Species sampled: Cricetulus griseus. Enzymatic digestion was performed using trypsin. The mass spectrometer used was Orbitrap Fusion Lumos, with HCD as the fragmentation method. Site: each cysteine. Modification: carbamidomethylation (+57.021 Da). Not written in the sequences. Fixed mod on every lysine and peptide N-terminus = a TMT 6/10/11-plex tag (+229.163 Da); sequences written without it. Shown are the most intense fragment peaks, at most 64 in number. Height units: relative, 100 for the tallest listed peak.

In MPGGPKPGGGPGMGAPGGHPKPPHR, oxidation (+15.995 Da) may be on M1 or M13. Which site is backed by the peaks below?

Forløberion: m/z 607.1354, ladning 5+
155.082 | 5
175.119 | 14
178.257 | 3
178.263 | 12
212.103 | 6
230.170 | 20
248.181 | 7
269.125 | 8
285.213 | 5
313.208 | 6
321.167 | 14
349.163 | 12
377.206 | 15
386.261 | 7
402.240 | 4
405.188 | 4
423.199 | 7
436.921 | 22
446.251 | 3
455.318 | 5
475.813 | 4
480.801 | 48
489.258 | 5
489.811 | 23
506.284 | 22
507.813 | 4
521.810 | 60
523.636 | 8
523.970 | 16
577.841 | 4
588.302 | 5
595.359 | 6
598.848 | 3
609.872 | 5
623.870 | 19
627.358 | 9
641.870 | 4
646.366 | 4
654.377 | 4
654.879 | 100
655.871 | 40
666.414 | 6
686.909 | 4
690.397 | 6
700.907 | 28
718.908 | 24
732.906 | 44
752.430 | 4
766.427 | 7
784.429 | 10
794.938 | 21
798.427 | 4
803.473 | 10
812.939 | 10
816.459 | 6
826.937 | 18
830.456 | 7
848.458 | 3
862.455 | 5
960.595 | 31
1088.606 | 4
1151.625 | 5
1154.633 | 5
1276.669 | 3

The modification sits at M1, so the peptide is M[Oxidation]PGGPKPGGGPGMGAPGGHPKPPHR. b_6 2+ at 521.810, b_10 2+ at 655.871 and b_12 2+ at 732.906 will fit M1 but will not fit M13.

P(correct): 0.99
Marked peaks: {"internal PG": 155.082, "y_1": 175.119, "internal PGG": 212.103, "intact tag": 230.170, "internal PGGG": 269.125, "internal PGGH": 349.163, "b_1": 377.206, "internal PGGGPG": 423.199, "y_10 3+": 436.921, "internal PK": 455.318, "y_6 2+": 480.801, "y_4-NH3": 489.258, "y_4": 506.284, "b_6 2+": 521.810, "y_8 2+": 577.841, "b_4": 588.302, "b_8 2+": 598.848, "b_9 2+": 627.358, "y_10-NH3 2+": 646.366, "y_10 2+": 654.879, "b_10 2+": 655.871, "internal PGGPK": 666.414, "y_11 2+": 690.397, "y_12 2+": 718.908, "b_12 2+": 732.906, "y_13 2+": 784.429, "b_13 2+": 798.427, "internal PGGHPK": 803.473, "y_14 2+": 812.939, "b_14 2+": 826.937, "b_15 2+": 862.455, "y_6": 960.595}